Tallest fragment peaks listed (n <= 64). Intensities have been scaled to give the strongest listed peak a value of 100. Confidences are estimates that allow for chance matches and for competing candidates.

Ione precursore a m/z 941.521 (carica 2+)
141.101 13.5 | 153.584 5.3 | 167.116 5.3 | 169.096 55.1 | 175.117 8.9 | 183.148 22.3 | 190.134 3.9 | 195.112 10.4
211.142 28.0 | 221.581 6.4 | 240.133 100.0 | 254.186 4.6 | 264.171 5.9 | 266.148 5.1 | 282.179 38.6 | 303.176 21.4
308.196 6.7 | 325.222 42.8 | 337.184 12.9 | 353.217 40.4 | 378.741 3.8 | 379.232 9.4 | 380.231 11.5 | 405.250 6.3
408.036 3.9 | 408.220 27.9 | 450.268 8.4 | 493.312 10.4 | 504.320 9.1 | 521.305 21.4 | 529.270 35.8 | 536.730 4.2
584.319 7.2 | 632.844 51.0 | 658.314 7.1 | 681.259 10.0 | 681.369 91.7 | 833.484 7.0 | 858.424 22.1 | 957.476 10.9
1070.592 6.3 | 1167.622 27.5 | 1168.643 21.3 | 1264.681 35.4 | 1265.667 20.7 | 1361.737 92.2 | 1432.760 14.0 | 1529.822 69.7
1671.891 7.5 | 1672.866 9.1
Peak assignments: y1 = 175.117, y2 = 303.176, y4 = 529.270, y5 = 658.314, y7 = 858.424, y9 = 1070.592, y10 = 1167.622, y10^2 = 584.319, y11 = 1264.681, y11^2 = 632.844, y12 = 1361.737, y12^2 = 681.369, y13 = 1432.760, y14 = 1529.822, y16 = 1671.891, b2 = 211.142, b3 = 282.179, b4 = 353.217, b5 = 450.268, b6 = 521.305, b3-H2O = 264.171, a2 = 183.148, a3 = 254.186, a4 = 325.222, a6 = 493.312, int(PA-CO) = 141.101, int(PP-CO) = 167.116, int(PA) = 169.096, int(PP) = 195.112, int(PAA) = 240.133, int(PAP) = 266.148, int(PPL) = 308.196, int(PAAP) = 337.184, int(PPPL) = 405.250, int(PAAPA) = 408.220
Best hit: IPAAPAPPPLVTVEPEQR - secure
Mods: none | Explained intensity: 88% | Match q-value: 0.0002 | Source protein: Putative Peptidase M16 (NITMOv2_4603, A0A0K2GJ59) | Taxon: Nitrospira moscoviensis | Observed mass: 1881.027 Da

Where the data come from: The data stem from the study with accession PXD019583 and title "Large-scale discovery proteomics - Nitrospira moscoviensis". Species: Nitrospira moscoviensis. Conditions of this sample: run type: fraction series; strain: M-1; genome: NZ_CP011801.1; material: cells; medium: NOB mineral salts medium with nitrite; setting: membrane bioreactor, steady state; extract: soluble protein fraction, high pH reversed-phase fractionated; fraction: high pH fraction 5. The enzyme used for digestion was trypsin. Instrument for these spectra: Q Exactive.